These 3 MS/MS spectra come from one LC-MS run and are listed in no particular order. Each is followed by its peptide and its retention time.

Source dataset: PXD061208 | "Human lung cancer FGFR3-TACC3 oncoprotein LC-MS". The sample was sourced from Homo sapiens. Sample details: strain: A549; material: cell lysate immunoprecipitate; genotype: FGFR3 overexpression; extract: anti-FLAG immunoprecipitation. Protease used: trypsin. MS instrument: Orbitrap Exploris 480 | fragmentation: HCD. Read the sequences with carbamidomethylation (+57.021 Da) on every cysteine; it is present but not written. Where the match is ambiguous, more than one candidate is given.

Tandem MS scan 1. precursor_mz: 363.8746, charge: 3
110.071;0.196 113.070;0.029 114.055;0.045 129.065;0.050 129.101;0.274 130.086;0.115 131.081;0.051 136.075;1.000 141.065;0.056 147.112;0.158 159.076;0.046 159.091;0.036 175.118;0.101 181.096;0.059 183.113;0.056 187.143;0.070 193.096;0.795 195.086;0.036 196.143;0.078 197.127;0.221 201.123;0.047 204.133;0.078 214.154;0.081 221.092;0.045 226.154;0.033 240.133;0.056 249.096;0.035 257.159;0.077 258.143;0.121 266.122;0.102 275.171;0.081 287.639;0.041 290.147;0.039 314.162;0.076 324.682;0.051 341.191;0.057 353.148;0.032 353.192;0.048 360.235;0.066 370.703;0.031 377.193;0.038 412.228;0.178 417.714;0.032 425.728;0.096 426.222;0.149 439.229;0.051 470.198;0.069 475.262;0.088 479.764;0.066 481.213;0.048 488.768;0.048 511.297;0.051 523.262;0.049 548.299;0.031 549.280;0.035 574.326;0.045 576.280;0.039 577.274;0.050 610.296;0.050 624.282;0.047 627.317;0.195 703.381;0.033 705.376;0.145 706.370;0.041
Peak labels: 110.071 (imm(H)) | 129.101 (y(1)-H2O) | 130.086 (y(1)-NH3) | 147.112 (y(1)) | 204.133 (y(2)) | 324.682 (y(6)²⁺) | 341.191 (y(3)) | 353.192 (y(7)²⁺) | 412.228 (y(4)) | 479.764 (y(10)-H2O²⁺) | 488.768 (y(10)²⁺) | 511.297 (y(5)) | 705.376 (y(7))
Peptide matches:
  IGTIGHVAHGK (prob. 99%)
RT (min): 15.5

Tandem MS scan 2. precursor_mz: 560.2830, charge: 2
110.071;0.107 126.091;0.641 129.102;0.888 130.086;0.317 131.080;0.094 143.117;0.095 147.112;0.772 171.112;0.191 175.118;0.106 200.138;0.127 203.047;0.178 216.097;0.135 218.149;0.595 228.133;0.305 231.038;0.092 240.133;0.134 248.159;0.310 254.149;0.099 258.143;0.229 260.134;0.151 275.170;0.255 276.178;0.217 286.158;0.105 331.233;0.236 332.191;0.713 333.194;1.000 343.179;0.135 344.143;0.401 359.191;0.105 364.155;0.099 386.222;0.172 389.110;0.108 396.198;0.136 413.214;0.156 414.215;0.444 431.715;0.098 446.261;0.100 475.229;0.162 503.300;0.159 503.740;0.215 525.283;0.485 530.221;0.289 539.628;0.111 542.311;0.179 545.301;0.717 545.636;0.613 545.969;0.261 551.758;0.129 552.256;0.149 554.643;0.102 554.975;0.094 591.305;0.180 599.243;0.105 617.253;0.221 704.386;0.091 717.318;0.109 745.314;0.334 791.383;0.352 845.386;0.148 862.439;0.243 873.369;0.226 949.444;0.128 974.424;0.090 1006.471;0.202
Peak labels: 129.102 (y(1)-H2O) | 130.086 (y(1)-NH3) | 143.117 (a(2)) | 147.112 (y(1)) | 171.112 (b(2)) | 216.097 (int GSA) | 240.133 (b(3)-H2O) | 258.143 (b(3)) | 396.198 (y(7)²⁺) | 431.715 (y(8)²⁺) | 475.229 (y(9)²⁺) | 503.740 (y(10)²⁺) | 791.383 (y(7)) | 845.386 (y(8)-NH3) | 949.444 (y(9)) | 1006.471 (y(10))
Peptide matches:
  LGSAGSNKEEK (prob. 99%)
RT (min): 14.7

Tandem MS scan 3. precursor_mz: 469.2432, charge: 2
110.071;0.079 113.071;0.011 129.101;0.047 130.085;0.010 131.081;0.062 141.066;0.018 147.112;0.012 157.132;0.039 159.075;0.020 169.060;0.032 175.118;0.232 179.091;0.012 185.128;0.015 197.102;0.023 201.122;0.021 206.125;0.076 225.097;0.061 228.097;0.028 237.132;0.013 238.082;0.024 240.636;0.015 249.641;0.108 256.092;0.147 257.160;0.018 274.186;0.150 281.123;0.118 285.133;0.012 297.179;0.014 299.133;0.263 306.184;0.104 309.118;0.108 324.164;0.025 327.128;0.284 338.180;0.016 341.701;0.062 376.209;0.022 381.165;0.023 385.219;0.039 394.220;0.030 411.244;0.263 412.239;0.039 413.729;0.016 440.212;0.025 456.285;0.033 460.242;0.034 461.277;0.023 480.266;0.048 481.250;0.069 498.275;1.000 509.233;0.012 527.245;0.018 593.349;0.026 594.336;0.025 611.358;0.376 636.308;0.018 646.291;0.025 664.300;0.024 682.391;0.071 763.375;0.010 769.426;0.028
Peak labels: 110.071 (imm(H)) | 131.081 (int SA-CO) | 141.066 (a(2)) | 157.132 (int AL-CO) | 159.075 (int SA) | 169.060 (b(2)) | 175.118 (y(1)) | 185.128 (int AL) | 197.102 (int SH-CO) | 201.122 (int LS) | 225.097 (int SH) | 228.097 (a(3)) | 237.132 (int HV) | 238.082 (b(3)-H2O) | 240.636 (y(4)-H2O²⁺) | 249.641 (y(4)²⁺) | 256.092 (b(3)) | 257.160 (y(2)-NH3) | 274.186 (y(2)) | 297.179 (y(5)-H2O²⁺) | 299.133 (a(4)) | 306.184 (y(5)²⁺) | 309.118 (b(4)-H2O) | 324.164 (int SHV) | 327.128 (b(4)) | 338.180 (int LSH) | 341.701 (y(6)²⁺) | 376.209 (y(7)-H2O²⁺) | 385.219 (y(7)²⁺) | 394.220 (y(3)-NH3) | 411.244 (y(3)) | 413.729 (y(8)²⁺) | 440.212 (b(5)) | 460.242 (precursor-H2O²⁺) | 480.266 (y(4)-H2O) | 481.250 (y(4)-NH3) | 498.275 (y(4)) | 509.233 (b(6)-H2O) | 527.245 (b(6)) | 593.349 (y(5)-H2O) | 594.336 (y(5)-NH3) | 611.358 (y(5)) | 636.308 (a(7)) | 646.291 (b(7)-H2O) | 664.300 (b(7)) | 682.391 (y(6)) | 763.375 (b(8)) | 769.426 (y(7))
Peptide matches:
  [Glu->pyro-Glu]-EGSALSHVR (prob. 90%)
RT (min): 16.2